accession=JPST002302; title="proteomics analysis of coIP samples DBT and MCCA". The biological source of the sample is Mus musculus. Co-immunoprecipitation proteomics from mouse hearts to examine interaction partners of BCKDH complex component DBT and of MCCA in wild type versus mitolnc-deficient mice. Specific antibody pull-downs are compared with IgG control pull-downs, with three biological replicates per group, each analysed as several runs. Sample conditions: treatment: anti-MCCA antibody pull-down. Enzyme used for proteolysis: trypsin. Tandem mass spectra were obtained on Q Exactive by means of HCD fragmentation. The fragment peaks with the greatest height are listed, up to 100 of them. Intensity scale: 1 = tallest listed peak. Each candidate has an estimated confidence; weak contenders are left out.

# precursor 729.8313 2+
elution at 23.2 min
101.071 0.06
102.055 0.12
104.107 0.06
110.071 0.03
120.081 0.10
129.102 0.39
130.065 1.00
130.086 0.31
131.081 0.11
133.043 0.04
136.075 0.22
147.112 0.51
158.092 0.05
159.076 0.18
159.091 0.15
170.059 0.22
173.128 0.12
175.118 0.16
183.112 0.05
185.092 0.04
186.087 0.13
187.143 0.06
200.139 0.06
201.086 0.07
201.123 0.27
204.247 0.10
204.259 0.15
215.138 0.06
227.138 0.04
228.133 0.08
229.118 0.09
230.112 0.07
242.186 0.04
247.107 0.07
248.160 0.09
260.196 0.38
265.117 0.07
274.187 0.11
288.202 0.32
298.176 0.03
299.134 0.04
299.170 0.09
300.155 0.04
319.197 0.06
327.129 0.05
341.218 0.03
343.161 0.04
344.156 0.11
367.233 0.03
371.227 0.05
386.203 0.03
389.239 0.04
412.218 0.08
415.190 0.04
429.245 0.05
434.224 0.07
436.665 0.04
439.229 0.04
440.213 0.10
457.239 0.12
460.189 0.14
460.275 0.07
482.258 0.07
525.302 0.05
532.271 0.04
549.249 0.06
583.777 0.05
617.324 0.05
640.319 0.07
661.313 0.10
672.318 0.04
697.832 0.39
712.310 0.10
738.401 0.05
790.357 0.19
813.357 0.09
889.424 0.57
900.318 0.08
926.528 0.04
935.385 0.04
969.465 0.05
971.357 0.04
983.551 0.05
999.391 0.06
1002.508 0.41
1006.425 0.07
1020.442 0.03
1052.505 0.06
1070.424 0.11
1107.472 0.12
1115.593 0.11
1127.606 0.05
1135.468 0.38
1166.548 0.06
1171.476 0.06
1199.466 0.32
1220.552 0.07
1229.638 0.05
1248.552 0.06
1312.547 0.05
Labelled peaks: y1 = 147.112, y2 = 260.196, y3 = 389.239, y4 = 460.275, y8 = 969.465, y11^2+ = 672.318, b2 = 229.118, b3 = 343.161, b7 = 900.318, b8 = 999.391, b9 = 1070.424, b10 = 1199.466, b11 = 1312.547, y1-H2O = 129.102, y1-NH3 = 130.086, y2-H2O = 242.186, y3-H2O = 371.227, y9-CH4SO = 1052.505, y10-CH4SO = 1166.548, y11-CH4SO^2+ = 640.319, b8-CH4SO = 935.385, b9-CH4SO = 1006.425, b10-CH4SO = 1135.468, b11-CH4SO = 1248.552, a2 = 201.123, a10 = 1171.476, precursor-CH4SO^2+ = 697.832, internal VAE = 300.155, E immonium = 102.055, C(cam) immonium = 133.043
Ranked matches:
  DLNM[Oxidation]DC[Carbamidomethyl]IVAEIK with a sodium ion in place of a proton (+21.982 Da); the site is not settled 90%